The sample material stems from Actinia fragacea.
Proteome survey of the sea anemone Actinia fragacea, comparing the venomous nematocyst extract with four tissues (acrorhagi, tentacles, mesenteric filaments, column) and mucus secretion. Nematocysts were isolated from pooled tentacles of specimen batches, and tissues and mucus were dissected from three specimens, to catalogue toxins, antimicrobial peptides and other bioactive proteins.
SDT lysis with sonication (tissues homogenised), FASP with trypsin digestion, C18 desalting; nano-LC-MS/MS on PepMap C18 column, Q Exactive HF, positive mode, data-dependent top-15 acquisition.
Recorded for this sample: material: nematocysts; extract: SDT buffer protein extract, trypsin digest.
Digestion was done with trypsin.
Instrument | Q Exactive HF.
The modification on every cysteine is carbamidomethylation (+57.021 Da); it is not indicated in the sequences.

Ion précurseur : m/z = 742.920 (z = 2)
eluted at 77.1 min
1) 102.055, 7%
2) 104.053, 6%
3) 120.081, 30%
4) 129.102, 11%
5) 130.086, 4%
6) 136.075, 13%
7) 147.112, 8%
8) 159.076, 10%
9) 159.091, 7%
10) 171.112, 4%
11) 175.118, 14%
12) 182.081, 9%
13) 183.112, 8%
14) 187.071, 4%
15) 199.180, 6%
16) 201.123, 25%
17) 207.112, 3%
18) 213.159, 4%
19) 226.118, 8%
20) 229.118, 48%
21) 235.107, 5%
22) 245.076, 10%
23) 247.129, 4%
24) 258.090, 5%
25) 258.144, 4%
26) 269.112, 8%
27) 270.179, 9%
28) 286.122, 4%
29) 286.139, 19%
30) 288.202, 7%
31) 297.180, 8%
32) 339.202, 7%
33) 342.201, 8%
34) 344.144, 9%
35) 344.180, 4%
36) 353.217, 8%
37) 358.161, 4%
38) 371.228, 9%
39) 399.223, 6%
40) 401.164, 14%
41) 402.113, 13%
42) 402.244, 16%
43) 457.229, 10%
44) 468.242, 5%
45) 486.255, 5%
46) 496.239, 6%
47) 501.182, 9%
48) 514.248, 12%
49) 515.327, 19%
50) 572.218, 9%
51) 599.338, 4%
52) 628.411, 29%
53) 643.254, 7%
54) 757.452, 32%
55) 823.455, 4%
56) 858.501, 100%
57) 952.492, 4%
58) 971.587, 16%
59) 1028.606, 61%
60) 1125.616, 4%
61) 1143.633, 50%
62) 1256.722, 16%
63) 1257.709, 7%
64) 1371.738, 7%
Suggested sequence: LDLDGLTELLNLR (high)
Theoretical neutral mass: 1483.8246 Da
Intensity explained: 67%
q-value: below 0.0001
Protein match: Uncharacterized protein LOC116295741 (LOC116295741, A0A6P8I3Y7)
Position in protein: 55-67
Order taken from the database: none
Ion assignments:
  175.12 y1
  288.20 y2
  402.24 y3
  515.33 y4
  628.41 y5
  757.45 y6
  858.50 y7
  971.59 y8
  1028.61 y9
  1143.63 y10
  1256.72 y11
  1371.74 y12
  229.12 b2
  342.20 b3
  457.23 b4
  514.25 b5
  1125.62 y10-H2O
  496.24 b5-H2O
  952.49 b9-H2O
  201.12 a2
  486.26 a5
  171.11 int(GL)
  286.14 int(LDG)
  344.14 int(DLD)
  344.18 int(LTE)
  399.22 int(LDGL)
  401.16 int(DLDG)
  102.06 immonium E